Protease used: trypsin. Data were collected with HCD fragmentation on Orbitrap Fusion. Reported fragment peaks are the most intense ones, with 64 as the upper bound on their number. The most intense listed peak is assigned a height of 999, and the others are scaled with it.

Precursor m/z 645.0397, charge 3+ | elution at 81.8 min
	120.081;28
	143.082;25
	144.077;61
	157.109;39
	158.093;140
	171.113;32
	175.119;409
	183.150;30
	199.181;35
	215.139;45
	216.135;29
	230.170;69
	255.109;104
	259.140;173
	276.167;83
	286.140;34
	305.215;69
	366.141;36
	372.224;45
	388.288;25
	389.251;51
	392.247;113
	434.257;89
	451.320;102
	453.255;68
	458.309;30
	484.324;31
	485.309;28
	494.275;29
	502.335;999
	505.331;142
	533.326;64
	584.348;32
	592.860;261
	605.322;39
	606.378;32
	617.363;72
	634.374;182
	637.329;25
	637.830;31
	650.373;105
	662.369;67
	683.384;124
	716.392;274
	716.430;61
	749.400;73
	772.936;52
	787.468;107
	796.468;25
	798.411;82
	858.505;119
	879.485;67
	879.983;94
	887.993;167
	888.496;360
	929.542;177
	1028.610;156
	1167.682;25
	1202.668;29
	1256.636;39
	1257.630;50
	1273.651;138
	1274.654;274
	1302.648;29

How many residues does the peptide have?
Peptide length = 15 residues.

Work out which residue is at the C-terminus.
R, that is, arginine.

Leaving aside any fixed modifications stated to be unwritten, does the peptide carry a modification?
The answer is yes: a TMTpro tag on the N-terminus.

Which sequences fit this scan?
(tmtpro)-SLEDRVAAAVDLITR (confidence 99%)

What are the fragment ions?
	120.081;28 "?"
	143.082;25 "internal AA"
	144.077;61 "?"
	157.109;39 "y1-H2O"
	158.093;140 "y1-NH3"
	171.113;32 "internal VA"
	175.119;409 "y1"
	183.150;30 "?"
	199.181;35 "?"
	215.139;45 "internal IT"
	216.135;29 "?"
	230.170;69 "?"
	255.109;104 "?"
	259.140;173 "y2-NH3"
	276.167;83 "y2"
	286.140;34 "internal AVD"
	305.215;69 "tag ion"
	366.141;36 "?"
	372.224;45 "y3-NH3"
	388.288;25 "?"
	389.251;51 "y3"
	392.247;113 "b1"
	434.257;89 "?"
	451.320;102 "?"
	453.255;68 "b5²⁺"
	458.309;30 "?"
	484.324;31 "y4-H2O"
	485.309;28 "y4-NH3"
	494.275;29 "b6-NH3²⁺"
	502.335;999 "y4"
	505.331;142 "b2"
	533.326;64 "?"
	584.348;32 "y11-NH3²⁺"
	592.860;261 "y11²⁺"
	605.322;39 "?"
	606.378;32 "a3"
	617.363;72 "y5"
	634.374;182 "b3"
	637.329;25 "?"
	637.830;31 "?"
	650.373;105 "y12²⁺"
	662.369;67 "?"
	683.384;124 "?"
	716.392;274 "b11²⁺"
	716.430;61 "y6"
	749.400;73 "b4"
	772.936;52 "b12²⁺"
	787.468;107 "y7"
	796.468;25 "?"
	798.411;82 "?"
	858.505;119 "y8"
	879.485;67 "?"
	879.983;94 "?"
	887.993;167 "?"
	888.496;360 "?"
	929.542;177 "y9"
	1028.610;156 "y10"
	1167.682;25 "y11-NH3"
	1202.668;29 "?"
	1256.636;39 "?"
	1257.630;50 "?"
	1273.651;138 "?"
	1274.654;274 "?"
	1302.648;29 "?"

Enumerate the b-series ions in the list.
b1, b2, b3, b4, b5, b11 and b12.